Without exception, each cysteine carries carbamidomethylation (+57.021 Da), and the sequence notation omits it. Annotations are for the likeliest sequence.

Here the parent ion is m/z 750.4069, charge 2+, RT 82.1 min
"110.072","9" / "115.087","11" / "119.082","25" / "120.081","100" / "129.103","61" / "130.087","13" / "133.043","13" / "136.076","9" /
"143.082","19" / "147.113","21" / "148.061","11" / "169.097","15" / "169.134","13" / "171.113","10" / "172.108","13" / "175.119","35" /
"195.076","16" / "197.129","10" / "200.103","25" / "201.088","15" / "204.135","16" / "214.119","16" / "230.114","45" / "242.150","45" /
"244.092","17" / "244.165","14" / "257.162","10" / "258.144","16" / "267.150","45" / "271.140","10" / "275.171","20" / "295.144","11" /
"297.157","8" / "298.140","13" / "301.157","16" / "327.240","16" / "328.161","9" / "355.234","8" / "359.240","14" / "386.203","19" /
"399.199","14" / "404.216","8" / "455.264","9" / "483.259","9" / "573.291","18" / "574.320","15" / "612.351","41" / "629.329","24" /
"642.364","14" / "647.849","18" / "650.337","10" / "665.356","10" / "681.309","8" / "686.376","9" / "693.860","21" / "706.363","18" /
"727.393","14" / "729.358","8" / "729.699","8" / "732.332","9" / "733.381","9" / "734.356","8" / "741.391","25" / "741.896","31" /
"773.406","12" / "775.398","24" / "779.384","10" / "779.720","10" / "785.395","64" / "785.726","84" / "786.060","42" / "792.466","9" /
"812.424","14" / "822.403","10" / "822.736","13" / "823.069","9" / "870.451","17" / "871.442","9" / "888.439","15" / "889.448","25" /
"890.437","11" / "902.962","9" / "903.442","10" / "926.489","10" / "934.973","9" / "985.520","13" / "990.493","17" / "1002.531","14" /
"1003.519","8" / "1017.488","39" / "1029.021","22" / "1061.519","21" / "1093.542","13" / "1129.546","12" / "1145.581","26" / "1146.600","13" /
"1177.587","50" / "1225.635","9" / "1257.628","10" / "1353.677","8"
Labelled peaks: [(147.113, "y1 +K"), (275.171, "y2 +Q"), (404.216, "y3 +E"), (574.320, "y5 +GL"), (773.406, "y7 +QA"), (888.439, "y8 +D"), (1017.488, "y9 +E"), (1145.581, "y10 +K"), (573.291, "y10(2+)"), (665.356, "y12(2+) +AL"), (693.860, "y13(2+) +G"), (171.113, "b2 +IG"), (242.150, "b3 +A"), (355.234, "b4 +L"), (727.393, "b7 +KED"), (926.489, "b9 +QA"), (1225.635, "b12 +GLE"), (1353.677, "b13 +Q"), (129.103, "y1-H2O"), (130.087, "y1-NH3"), (257.162, "y2-H2O"), (258.144, "y2-NH3"), (386.203, "y3-H2O"), (483.259, "b10-H2O(2+)"), (327.240, "a4"), (741.391, "precursor-H2O(2+)"), (741.896, "precursor-NH3(2+)")]
Peptide candidates:
- IGALKEDQAGLEQK, probability 0.99
PTMs: none | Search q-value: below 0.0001 | Order not shown by the fragments: Q8-A9, G10-L11

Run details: Sample conditions: organism: Synechococcus; treatment: cyanophage infection. The proteins underwent trypsin digestion. Peptides were fragmented with HCD and the spectra were recorded on Q Exactive.